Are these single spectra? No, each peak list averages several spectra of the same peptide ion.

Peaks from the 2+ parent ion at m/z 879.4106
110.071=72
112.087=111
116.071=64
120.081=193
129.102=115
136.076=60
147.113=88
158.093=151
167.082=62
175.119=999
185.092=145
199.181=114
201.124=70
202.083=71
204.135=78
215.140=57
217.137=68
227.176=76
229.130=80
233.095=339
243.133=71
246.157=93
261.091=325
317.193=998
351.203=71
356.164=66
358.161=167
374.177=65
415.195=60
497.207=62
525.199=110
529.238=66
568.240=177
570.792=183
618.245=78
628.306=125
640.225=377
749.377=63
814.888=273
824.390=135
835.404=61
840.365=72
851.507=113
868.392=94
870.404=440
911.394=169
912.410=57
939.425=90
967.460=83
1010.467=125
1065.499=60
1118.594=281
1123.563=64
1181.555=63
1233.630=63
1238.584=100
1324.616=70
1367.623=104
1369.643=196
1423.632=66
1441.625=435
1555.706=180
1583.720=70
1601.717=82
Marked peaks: y1 175.119; y2 246.157; y3 317.193; y8 835.404; y11 1118.594; y12 1233.630; y14++ 749.377; y15++ 814.888; b2 261.091; b3 374.177; b4 525.199; b5 640.225; b10 1065.499; b13 1441.625; b15 1583.720; y1-NH3 158.093; y2-NH3 229.130; y4-NH3 415.195; y5-NH3 529.238; y13-NH3 1367.623; b3-H2O 356.164; b13-H2O 1423.632; a2 233.095; a4 497.207; a15 1555.706; parent-H2O++ 870.404; imm. R-NH3 112.087; imm. F 120.081
Peptide matches:
#1 EMLEDLVAAAFNDAAR with a sodium ion in place of a proton (+21.982 Da); the site is not settled (0.99)
From protein: Nucleoid-associated protein YbaB (ybaB, P0A8B5)

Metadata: The sample is from Escherichia coli. Which fragmentation method? HCD.